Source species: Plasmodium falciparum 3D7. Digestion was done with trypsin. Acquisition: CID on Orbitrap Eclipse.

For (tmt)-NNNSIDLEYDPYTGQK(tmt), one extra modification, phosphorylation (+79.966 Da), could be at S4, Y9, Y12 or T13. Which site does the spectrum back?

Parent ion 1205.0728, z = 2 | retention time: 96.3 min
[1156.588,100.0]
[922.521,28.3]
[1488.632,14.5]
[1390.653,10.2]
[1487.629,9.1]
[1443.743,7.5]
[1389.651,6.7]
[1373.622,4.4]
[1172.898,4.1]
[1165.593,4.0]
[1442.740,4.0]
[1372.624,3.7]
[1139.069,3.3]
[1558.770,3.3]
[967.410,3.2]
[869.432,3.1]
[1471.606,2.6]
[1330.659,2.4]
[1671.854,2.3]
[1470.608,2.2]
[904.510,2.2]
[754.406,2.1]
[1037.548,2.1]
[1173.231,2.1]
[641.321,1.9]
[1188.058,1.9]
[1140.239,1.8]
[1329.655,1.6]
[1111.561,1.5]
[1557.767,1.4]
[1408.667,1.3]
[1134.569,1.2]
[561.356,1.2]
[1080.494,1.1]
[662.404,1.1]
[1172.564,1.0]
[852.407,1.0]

The site that agrees with b(6) at 967.410, y(9) at 1329.655 and y(10) at 1442.740 is S4 and not Y9. Ion evidence (y(6) at 922.521, y(10) at 1442.740 and b(10) at 1487.629) fits S4, not Y12. When tested against y(6) at 922.521, y(10) at 1442.740 and b(10) at 1487.629, the placement at S4 holds and the placement at T13 does not. With the modification at S4, the peptide reads (tmt)-NNNS(ph)IDLEYDPYTGQK(tmt).

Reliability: 99%
Explained peaks:
- 561.356: y(3)
- 641.321: b(4)-H3PO4
- 662.404: y(4)
- 754.406: b(5)-H3PO4
- 869.432: b(6)-H3PO4
- 904.510: y(6)-H2O
- 922.521: y(6)
- 967.410: b(6)
- 1037.548: y(7)
- 1080.494: b(7)
- 1111.561: b(8)-H3PO4
- 1329.655: y(9)
- 1330.659: y(9) M+1
- 1389.651: b(10)-H3PO4
- 1390.653: b(10)-H3PO4 M+1
- 1442.740: y(10)
- 1470.608: b(10)-NH3
- 1471.606: b(10)-NH3 M+1
- 1487.629: b(10)
- 1488.632: b(10) M+1
- 1557.767: y(11)